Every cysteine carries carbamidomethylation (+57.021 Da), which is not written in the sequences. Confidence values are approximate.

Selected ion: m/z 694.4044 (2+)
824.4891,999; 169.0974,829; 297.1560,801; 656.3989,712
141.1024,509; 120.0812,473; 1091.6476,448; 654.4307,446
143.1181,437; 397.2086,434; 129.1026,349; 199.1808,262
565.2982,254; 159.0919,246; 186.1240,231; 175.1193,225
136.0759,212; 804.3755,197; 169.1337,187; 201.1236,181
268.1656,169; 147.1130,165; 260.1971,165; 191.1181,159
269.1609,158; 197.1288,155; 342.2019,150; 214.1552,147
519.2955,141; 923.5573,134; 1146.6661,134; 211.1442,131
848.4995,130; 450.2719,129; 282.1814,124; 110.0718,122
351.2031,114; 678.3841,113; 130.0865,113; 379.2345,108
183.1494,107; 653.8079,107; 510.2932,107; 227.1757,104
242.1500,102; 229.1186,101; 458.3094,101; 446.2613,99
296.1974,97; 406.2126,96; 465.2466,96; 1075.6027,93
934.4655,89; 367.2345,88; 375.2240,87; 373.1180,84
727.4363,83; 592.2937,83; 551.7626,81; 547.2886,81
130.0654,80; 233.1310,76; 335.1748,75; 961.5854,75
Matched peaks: y1 +K at 147.1130, y2 +L at 260.1971, y3 +D at 375.2240, y4 +A at 446.2613, y6 +PL at 656.3989, y7 +A at 727.4363, y8 +P at 824.4891, y9 +V at 923.5573, y11 +PA at 1091.6476, b2 +PA at 169.0974, b3 +Q at 297.1560, b5 +PA at 465.2466, y1-H2O at 129.1026, y1-NH3 at 130.0865, b6-NH3 at 547.2886, a2 at 141.1024, a3 at 269.1609, internal VP-CO at 169.1337, internal PL-CO at 183.1494, internal VP at 197.1288, internal DL-CO at 201.1236, internal PL at 211.1442, internal DL at 229.1186, internal PAV at 268.1656, internal APL at 282.1814, internal PAPL at 379.2345, internal PLAD at 397.2086, internal PAPLA at 450.2719, internal PLADL at 510.2932, internal PAPLAD at 565.2982
Proposed peptide: PAQPAVPAPLADLK [99%]
Calculated monoisotopic mass: 1386.7871 Da | Mass error: +5.1 ppm | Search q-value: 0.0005 | Source protein: Aldehyde dehydrogenase 1A1 (Aldh1a1, P24549) | Protein positions: 4-17 | Measured neutral mass: 1386.794 Da

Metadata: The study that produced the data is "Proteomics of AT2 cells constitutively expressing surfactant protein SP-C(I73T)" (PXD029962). The sample material stems from Mus musculus. Proteomic comparison of isolated lung alveolar type 2 cells from postnatal day 21 mice. Mice carry the surfactant protein C I73T knock-in mutation, with or without AT2-specific Emc3 deletion, and are compared with controls. The aim is to see how Emc3 loss changes the proteome altered by the mutation. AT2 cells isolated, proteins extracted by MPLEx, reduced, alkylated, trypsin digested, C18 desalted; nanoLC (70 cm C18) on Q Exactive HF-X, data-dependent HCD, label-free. Enzymatic digestion was performed using trypsin. Fragmented by HCD.